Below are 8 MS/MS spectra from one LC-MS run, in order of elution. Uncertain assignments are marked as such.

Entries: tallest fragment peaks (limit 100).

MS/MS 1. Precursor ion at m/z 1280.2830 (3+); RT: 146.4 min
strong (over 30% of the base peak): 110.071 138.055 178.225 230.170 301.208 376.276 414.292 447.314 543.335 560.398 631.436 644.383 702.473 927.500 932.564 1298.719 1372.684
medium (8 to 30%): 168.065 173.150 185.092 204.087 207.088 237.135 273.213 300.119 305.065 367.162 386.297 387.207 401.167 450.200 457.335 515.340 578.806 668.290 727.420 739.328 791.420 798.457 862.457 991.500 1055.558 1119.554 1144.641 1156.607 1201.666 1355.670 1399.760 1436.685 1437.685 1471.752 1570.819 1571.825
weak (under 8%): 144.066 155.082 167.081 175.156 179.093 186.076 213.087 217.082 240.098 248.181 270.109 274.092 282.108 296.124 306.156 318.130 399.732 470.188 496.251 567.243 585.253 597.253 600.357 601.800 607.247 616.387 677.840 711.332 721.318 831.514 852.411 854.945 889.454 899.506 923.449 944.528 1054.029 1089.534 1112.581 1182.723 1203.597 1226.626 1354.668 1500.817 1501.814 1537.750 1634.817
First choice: (+229.16)-ALETM(+15.99)AEQTTDVVHS(+79.97)PSTDTTPGPDTEAALAK(+229.16)
Certainty: 80%
Also possible: (+229.16)-ALETM(+15.99)AEQTTDVVHSPS(+79.97)TDTTPGPDTEAALAK(+229.16), 15%; (+229.16)-ALETM(+15.99)AEQTTDVVHSPST(+79.97)DTTPGPDTEAALAK(+229.16), 5%
Annotated peaks under the best match: 376.276 [y_1] | 447.314 [y_2] | 560.398 [y_3] | 631.436 [y_4] | 702.473 [y_5] | 831.514 [y_6] | 932.564 [y_7] | 1144.641 [y_9] | 1201.666 [y_10] | 1298.719 [y_11] | 1399.760 [y_12] | 1500.817 [y_13] | 301.208 [b_1] | 414.292 [b_2] | 543.335 [b_3] | 644.383 [b_4] | 791.420 [b_5] | 862.457 [b_6] | 991.500 [b_7] | 1119.554 [b_8] | 1436.685 [b_11] | 1634.817 [b_13] | 1054.029 [y_19-H3PO4(2+)] | 727.420 [b_5-CH4SO] | 798.457 [b_6-CH4SO] | 927.500 [b_7-CH4SO] | 1055.558 [b_8-CH4SO] | 1156.607 [b_9-CH4SO] | 1372.684 [b_11-CH4SO] | 1471.752 [b_12-CH4SO] | 1570.819 [b_13-CH4SO] | 273.213 [a_1] | 386.297 [a_2] | 515.340 [a_3] | 616.387 [a_4] | 155.082 [int(PG)] | 167.081 [int(PS-H2O)] | 185.092 [int(PS)] | 213.087 [int(PD)] | 217.082 [int(TD)] | 237.135 [int(VH)] | 270.109 [int(GPD)] | 300.119 [int(TTD-H2O)] | 305.065 [int(HS(+79.97))] | 318.130 [int(TTD)] | 367.162 [int(PGPD)] | 401.167 [int(PSTD)] | 585.253 [int(PDTEAA)] | 597.253 [int(PGPDTE)] | 110.071 [imm H] | 230.170 [intact tag] | 1437.685 [b_11+i] | 1501.814 [y_13+i] | 1571.825 [b_13-CH4SO+i]

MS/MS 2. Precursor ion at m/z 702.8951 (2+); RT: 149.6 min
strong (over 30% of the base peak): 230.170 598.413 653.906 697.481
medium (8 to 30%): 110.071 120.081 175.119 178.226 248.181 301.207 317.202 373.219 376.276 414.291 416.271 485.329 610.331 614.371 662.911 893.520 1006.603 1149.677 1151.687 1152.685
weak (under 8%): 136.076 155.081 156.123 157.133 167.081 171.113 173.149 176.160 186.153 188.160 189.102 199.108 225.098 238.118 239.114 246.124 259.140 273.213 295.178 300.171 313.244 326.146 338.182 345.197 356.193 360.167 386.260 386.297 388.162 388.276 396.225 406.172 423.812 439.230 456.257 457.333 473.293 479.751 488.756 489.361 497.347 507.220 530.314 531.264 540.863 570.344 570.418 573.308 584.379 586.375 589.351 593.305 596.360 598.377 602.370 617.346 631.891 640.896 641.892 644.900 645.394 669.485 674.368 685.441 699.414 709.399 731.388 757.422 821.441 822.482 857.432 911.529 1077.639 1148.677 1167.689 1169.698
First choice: (+229.16)-ALALVPGT(+79.97)PTR
Certainty: 99%
Also possible: nothing close
Monoisotopic mass: 1403.7741 Da
Explained intensity: 49%
Residues the ladder does not order: P6-T8, P9-T10
Annotated peaks: 175.119 [y_1] | 373.219 [y_3] | 301.207 [b_1] | 414.291 [b_2] | 485.329 [b_3] | 598.413 [b_4] | 697.481 [b_5] | 259.140 [y_2-NH3] | 356.193 [y_3-NH3] | 456.257 [y_4-H3PO4] | 610.331 [y_6-H3PO4] | 709.399 [y_7-H3PO4] | 822.482 [y_8-H3PO4] | 893.520 [y_9-H3PO4] | 1006.603 [y_10-H3PO4] | 273.213 [a_1] | 386.297 [a_2] | 457.333 [a_3] | 570.418 [a_4] | 669.485 [a_5] | 653.906 [precursor-H3PO4(2+)] | 155.081 [int(PG)] | 171.113 [int(PT-CO)] | 199.108 [int(PT)] | 230.170 [intact tag]

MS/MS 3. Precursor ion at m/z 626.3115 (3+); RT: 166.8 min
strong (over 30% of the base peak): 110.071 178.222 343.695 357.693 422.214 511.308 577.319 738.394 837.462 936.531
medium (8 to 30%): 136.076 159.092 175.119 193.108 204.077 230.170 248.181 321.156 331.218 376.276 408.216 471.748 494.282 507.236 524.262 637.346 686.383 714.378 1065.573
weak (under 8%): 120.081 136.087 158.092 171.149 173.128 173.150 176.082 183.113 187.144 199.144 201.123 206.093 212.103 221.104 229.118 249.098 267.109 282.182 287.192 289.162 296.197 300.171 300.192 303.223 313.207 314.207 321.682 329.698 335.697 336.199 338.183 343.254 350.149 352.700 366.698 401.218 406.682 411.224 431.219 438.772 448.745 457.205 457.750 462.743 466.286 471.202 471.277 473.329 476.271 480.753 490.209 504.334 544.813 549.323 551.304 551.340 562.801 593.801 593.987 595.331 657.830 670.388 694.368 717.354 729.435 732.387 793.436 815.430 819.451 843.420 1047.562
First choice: (+229.16)-TYT(+79.97)HEVVTLWYR
Certainty: 99%
Also possible: nothing close
Monoisotopic mass: 1875.9123 Da
Explained intensity: 62%
Residues the ladder does not order: T3-H4
Annotated peaks: 175.119 [y_1] | 338.183 [y_2] | 524.262 [y_3] | 637.346 [y_4] | 738.394 [y_5] | 837.462 [y_6] | 936.531 [y_7] | 1065.573 [y_8] | 331.218 [b_1] | 494.282 [b_2] | 406.682 [b_4(2+)] | 471.202 [b_5(2+)] | 158.092 [y_1-NH3] | 321.156 [y_2-NH3] | 507.236 [y_3-NH3] | 819.451 [y_6-H2O] | 1047.562 [y_8-H2O] | 476.271 [b_2-H2O] | 577.319 [b_3-H3PO4] | 714.378 [b_4-H3PO4] | 357.693 [b_4-H3PO4(2+)] | 843.420 [b_5-H3PO4] | 422.214 [b_5-H3PO4(2+)] | 471.748 [b_6-H3PO4(2+)] | 303.223 [a_1] | 466.286 [a_2] | 171.149 [int(VV-CO)] | 173.128 [int(VT-CO)] | 183.113 [int(VT-H2O)] | 199.144 [int(VV)] | 201.123 [int(VT)] | 229.118 [int(EV)] | 249.098 [int(HE-H2O)] | 267.109 [int(HE)] | 282.182 [int(VVT-H2O)] | 296.197 [int(VTL-H2O)] | 300.171 [int(LW)] | 300.192 [int(VVT)] | 314.207 [int(VTL)] | 350.149 [int(WY)] | 401.218 [int(TLW)] | 110.071 [imm H] | 136.076 [imm Y] | 159.092 [imm W] | 230.170 [intact tag]

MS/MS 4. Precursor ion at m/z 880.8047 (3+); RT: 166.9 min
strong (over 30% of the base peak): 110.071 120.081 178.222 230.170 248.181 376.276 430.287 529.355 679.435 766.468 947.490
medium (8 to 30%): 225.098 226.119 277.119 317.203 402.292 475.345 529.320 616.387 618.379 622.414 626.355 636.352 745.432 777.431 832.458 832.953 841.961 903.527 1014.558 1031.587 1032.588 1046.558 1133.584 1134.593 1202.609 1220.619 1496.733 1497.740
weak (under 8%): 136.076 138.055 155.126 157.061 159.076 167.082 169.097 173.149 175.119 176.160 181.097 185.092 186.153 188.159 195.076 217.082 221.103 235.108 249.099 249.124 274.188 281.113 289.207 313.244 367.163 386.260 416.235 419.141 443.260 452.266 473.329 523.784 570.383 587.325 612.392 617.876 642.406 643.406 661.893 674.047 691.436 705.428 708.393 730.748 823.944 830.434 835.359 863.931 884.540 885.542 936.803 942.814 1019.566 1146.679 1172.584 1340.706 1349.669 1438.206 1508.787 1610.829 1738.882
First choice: (+229.16)-SIVSESDVSSFEIQHSGFVK(+229.16)
Certainty: 99%
Also possible: nothing close
Monoisotopic mass: 2639.3848 Da
Explained intensity: 62%
Residues the ladder does not order: F11-E12
Annotated peaks: 376.276 [y_1] | 475.345 [y_2] | 622.414 [y_3] | 679.435 [y_4] | 766.468 [y_5] | 903.527 [y_6] | 452.266 [y_6(2+)] | 1031.587 [y_7] | 317.203 [b_1] | 430.287 [b_2] | 529.355 [b_3] | 616.387 [b_4] | 745.432 [b_5] | 832.458 [b_6] | 947.490 [b_7] | 1046.558 [b_8] | 1133.584 [b_9] | 1220.619 [b_10] | 1496.733 [b_12] | 443.260 [y_6-H2O(2+)] | 1014.558 [y_7-NH3] | 1202.609 [b_10-H2O] | 1349.669 [b_11-H2O] | 289.207 [a_1] | 402.292 [a_2] | 217.082 [int(SE)] | 225.098 [int(HS)] | 235.108 [int(SF)] | 249.124 [int(FE-CO)] | 277.119 [int(FE)] | 419.141 [int(SESD)] | 110.071 [imm H] | 120.081 [imm F] | 230.170 [intact tag] | 1032.588 [y_7+i] | 1134.593 [b_9+i] | 1497.740 [b_12+i]

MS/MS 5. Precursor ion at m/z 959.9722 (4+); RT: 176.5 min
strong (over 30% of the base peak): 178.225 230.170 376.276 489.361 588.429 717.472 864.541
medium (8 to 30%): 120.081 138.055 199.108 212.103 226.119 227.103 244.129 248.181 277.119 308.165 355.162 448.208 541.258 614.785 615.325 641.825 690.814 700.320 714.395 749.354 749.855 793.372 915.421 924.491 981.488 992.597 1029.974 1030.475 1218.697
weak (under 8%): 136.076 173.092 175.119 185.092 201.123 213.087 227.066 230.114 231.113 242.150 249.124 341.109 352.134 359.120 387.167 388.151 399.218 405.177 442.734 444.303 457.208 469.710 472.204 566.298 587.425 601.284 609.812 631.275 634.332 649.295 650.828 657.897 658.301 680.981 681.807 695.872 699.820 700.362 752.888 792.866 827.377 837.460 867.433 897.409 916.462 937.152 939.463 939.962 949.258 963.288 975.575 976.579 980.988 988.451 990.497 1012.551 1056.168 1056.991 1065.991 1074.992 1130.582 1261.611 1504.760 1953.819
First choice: (+229.16)-RC(+57.02)S(+79.97)VTSVESTVSSGTQTAIQDDPEQFEVIK(+229.16)
Certainty: 80%
Also possible: (+229.16)-RC(+57.02)SVTS(+79.97)VESTVSSGTQTAIQDDPEQFEVIK(+229.16), 5%; another sequence or form, 15%
Annotated peaks under the best match: 376.276 [y_1] | 489.361 [y_2] | 588.429 [y_3] | 717.472 [y_4] | 864.541 [y_5] | 992.597 [y_6] | 1218.697 [y_8] | 457.208 [b_5(2+)] | 614.785 [b_8(2+)] | 658.301 [b_9(2+)] | 988.451 [b_16(2+)] | 975.575 [y_6-NH3] | 615.325 [b_3-H3PO4] | 308.165 [b_3-H3PO4(2+)] | 714.395 [b_4-H3PO4] | 448.208 [b_5-H2O(2+)] | 541.258 [b_7-H2O(2+)] | 1130.582 [b_8-H3PO4] | 649.295 [b_9-H2O(2+)] | 699.820 [b_10-H2O(2+)] | 749.354 [b_11-H2O(2+)] | 1504.760 [b_12-H3PO4] | 752.888 [b_12-H3PO4(2+)] | 792.866 [b_12-H2O(2+)] | 915.421 [b_15-H2O(2+)] | 939.463 [b_16-H3PO4(2+)] | 1029.974 [b_17-H2O(2+)] | 1065.991 [b_18-NH3(2+)] | 173.092 [int(TA)] | 185.092 [int(DP-CO)] | 199.108 [int(PE-CO)] | 201.123 [int(VT)] | 212.103 [int(TQ-H2O)] | 213.087 [int(DP)] | 227.103 [int(PE)] | 230.114 [int(TQ)] | 242.150 [int(IQ)] | 249.124 [int(FE-CO)] | 277.119 [int(FE)] | 355.162 [int(PEQ)] | 359.120 [int(QDD)] | 387.167 [int(EQF-H2O)] | 405.177 [int(EQF)] | 472.204 [int(IQDD)] | 631.275 [int(PEQFE)] | 120.081 [imm F] | 230.170 [intact tag] | 749.855 [b_11-H2O(2+)+i] | 793.372 [b_12-H2O(2+)+i] | 939.962 [b_16-H3PO4(2+)+i] | 1030.475 [b_17-H2O(2+)+i]

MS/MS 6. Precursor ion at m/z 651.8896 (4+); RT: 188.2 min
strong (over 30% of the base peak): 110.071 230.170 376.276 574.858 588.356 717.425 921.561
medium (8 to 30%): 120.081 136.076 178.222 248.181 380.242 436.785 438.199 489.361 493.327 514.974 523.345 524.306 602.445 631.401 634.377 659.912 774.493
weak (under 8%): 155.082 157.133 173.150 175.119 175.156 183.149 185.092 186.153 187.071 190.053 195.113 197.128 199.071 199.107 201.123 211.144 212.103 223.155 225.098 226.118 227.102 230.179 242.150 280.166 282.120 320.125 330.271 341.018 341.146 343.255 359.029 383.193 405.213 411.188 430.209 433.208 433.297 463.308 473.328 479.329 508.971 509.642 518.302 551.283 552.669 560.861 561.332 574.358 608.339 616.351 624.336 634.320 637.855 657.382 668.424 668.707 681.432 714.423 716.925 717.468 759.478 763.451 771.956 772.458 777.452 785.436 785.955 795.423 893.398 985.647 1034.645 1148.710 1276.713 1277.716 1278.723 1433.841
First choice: (+229.16)-GK(+229.16)DILYIGDHIFGDILK(+229.16)
Certainty: 99%
Also possible: nothing close
Monoisotopic mass: 2603.5295 Da
Explained intensity: 61%
Residues the ladder does not order: G1-D3
Annotated peaks: 376.276 [y_1] | 489.361 [y_2] | 602.445 [y_3] | 717.468 [y_4] | 774.493 [y_5] | 921.561 [y_6] | 1034.645 [y_7] | 759.478 [b_3] | 380.242 [b_3(2+)] | 436.785 [b_4(2+)] | 985.647 [b_5] | 493.327 [b_5(2+)] | 1148.710 [b_6] | 574.858 [b_6(2+)] | 631.401 [b_7(2+)] | 659.912 [b_8(2+)] | 1433.841 [b_9] | 717.425 [b_9(2+)] | 785.955 [b_10(2+)] | 524.306 [b_10(3+)] | 320.125 [int(FGD)] | 433.208 [int(IFGD)] | 110.071 [imm H] | 120.081 [imm F] | 136.076 [imm Y] | 230.170 [intact tag]

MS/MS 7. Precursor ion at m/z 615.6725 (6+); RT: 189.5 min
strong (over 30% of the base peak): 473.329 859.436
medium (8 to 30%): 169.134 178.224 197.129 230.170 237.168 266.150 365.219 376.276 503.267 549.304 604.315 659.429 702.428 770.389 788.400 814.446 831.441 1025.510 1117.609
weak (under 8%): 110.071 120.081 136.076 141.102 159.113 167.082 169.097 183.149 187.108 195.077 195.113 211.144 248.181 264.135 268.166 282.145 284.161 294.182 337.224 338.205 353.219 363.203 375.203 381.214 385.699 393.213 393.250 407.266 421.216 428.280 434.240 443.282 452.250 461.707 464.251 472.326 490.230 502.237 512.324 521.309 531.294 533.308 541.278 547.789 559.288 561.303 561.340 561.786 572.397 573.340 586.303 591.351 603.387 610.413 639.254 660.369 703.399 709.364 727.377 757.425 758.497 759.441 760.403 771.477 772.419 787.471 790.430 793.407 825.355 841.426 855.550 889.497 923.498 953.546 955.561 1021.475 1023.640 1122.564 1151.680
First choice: (+229.16)-SADTPSAPS(+79.97)PPPTPAPVPVPLPPSVPAPVSVPK(+229.16)
Certainty: 85%
Also possible: another sequence or form, 15%
Monoisotopic mass: 3687.9934 Da
Explained intensity: 70%
Residues the ladder does not order: S1-D3, P5-S6, P8-L21, P22-V25, P26-A27
Annotated peaks: 376.276 [y_1] | 473.329 [y_2] | 237.168 [y_2(2+)] | 572.397 [y_3] | 659.429 [y_4] | 758.497 [y_5] | 855.550 [y_6] | 428.280 [y_6(2+)] | 1023.640 [y_8] | 512.324 [y_8(2+)] | 702.428 [y_12(2+)] | 503.267 [b_3] | 604.315 [b_4] | 788.400 [b_6] | 859.436 [b_7] | 586.303 [b_4-H2O] | 770.389 [b_6-H2O] | 841.426 [b_7-H2O] | 1025.510 [b_9-H3PO4] | 1122.564 [b_10-H3PO4] | 760.403 [a_6] | 831.441 [a_7] | 141.102 [int(AP-CO)] | 159.113 [int(SV-CO)] | 169.097 [int(AP)] | 169.134 [int(PV-CO)] | 183.149 [int(PL-CO)] | 187.108 [int(SV)] | 195.113 [int(PP)] | 197.129 [int(PV)] | 211.144 [int(PL)] | 264.135 [int(PPS-H2O)] | 266.150 [int(PAP)] | 268.166 [int(APV)] | 282.145 [int(PPS)] | 284.161 [int(PSV)] | 294.182 [int(PVP)] | 365.219 [int(PAPV)] | 381.214 [int(PPSV)] | 393.213 [int(PPPT)] | 393.250 [int(PVPV)] | 407.266 [int(PVPL)] | 452.250 [int(PSVPA)] | 464.251 [int(PPTPA)] | 549.304 [int(PPSVPA)] | 561.303 [int(PPPTPA)] | 561.340 [int(PAPVPV)] | 591.351 [int(PLPPSV)] | 603.387 [int(PVPVPL)] | 230.170 [intact tag]

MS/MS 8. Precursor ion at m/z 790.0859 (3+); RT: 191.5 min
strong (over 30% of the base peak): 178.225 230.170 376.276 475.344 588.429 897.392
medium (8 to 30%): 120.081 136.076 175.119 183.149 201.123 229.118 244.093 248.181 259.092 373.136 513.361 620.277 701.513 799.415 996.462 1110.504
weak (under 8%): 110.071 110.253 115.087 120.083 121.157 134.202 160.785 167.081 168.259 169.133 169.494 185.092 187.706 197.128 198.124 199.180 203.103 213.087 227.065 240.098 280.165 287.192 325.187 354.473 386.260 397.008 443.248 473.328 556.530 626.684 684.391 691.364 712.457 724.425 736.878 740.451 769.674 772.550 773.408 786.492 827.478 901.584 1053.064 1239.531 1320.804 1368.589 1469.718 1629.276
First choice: (+229.16)-GSS(+79.97)QLDVNEEVEALIVK(+229.16)
Certainty: 75%
Also possible: (+229.16)-GS(+79.97)SQLDVNEEVEALIVK(+229.16), 25%
Annotated peaks under the best match: 376.276 [y_1] | 475.344 [y_2] | 588.429 [y_3] | 701.513 [y_4] | 772.550 [y_5] | 287.192 [b_1] | 897.392 [b_6] | 996.462 [b_7] | 1110.504 [b_8] | 1368.589 [b_10] | 443.248 [b_3-H3PO4] | 684.391 [b_5-H3PO4] | 799.415 [b_6-H3PO4] | 373.136 [int(NEE)] | 230.170 [intact tag]

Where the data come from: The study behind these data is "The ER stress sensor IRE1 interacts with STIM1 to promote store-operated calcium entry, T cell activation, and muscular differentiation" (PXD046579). The sample was taken from Mus musculus. Lysis, trypsin digestion, TMT labelling, pooling, Fe-NTA phosphopeptide enrichment; nanoLC C18 180 min gradient on Orbitrap Fusion Lumos, DDA with HCD MS2 in Orbitrap. Recorded for this sample: strain: mouse embryonic fibroblasts; material: cells; medium: 25 mM glucose medium; extract: Fe-NTA phosphopeptide enrichment; mixed genotypes: IRE1 knockout and IRE1 knockout with IRE1-HA re-expression. The proteins underwent trypsin digestion. Note that the data were acquired on Orbitrap Fusion Lumos with HCD fragmentation.